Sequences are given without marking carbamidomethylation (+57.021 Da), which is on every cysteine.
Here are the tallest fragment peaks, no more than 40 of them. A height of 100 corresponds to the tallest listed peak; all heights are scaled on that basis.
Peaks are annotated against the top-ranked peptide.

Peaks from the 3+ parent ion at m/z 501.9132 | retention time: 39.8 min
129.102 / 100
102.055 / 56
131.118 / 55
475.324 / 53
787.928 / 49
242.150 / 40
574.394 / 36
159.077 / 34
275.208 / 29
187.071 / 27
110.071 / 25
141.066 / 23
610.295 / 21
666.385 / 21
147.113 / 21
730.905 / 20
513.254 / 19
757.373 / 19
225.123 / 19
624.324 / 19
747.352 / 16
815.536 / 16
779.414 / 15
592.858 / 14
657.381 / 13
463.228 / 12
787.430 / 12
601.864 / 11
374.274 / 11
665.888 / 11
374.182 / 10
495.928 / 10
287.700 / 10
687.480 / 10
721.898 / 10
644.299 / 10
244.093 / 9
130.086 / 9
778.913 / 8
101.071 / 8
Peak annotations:
y4+ 463.228
y6+ +HF 747.352
y6++ 374.182
b4+ 513.254
b5+ +P 610.295
b6+ +F 757.373
imm. Q 101.071
imm. H 110.071
Sequences that fit:
1. RQNNPFHFSSNR (90%)
Elemental formula: C64H94N24O19
Calculated mass: 1502.7127 Da
Measured neutral mass: 1502.718 Da
Order taken from the database: R1-N4, H7-F8, S9-R12

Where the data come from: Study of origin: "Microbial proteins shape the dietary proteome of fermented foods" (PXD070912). Sample details: material: tempeh; extract: SDS lysate, S-Trap tryptic peptides. Proteolysis: trypsin. Precursors were fragmented using HCD; instrument: Orbitrap Exploris 480.